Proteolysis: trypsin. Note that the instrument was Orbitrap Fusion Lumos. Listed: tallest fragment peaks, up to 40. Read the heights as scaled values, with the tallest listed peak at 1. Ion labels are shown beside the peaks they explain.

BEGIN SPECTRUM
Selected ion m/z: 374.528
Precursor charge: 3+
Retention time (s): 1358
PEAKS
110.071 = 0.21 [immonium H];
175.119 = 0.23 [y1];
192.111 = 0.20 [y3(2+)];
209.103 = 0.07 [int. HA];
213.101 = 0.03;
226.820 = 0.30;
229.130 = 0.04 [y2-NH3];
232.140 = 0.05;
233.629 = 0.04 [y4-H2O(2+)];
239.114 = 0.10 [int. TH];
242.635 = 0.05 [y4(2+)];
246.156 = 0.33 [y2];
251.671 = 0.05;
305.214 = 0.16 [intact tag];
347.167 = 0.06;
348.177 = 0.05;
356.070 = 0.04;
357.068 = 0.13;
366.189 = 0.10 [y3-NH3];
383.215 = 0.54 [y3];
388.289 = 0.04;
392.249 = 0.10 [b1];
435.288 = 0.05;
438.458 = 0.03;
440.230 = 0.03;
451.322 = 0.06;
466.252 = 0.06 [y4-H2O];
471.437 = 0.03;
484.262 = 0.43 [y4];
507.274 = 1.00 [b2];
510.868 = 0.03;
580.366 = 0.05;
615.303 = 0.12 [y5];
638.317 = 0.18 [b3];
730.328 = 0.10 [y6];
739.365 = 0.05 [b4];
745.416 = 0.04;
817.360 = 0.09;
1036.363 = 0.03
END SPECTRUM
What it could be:
1) (tmtpro)-SDMTHAR 0.99
Modifications: a TMTpro tag on the N-terminus
Elemental formula: C39[13C]7H77N13[15N]2O15S
Explained intensity: 78%
Bonds covered: 6 of 6
Protein match: Short/branched chain specific acyl-CoA dehydrogenase, mitochondrial (Bd1973, Q6MLN4)
Organism: Bdellovibrio bacteriovorus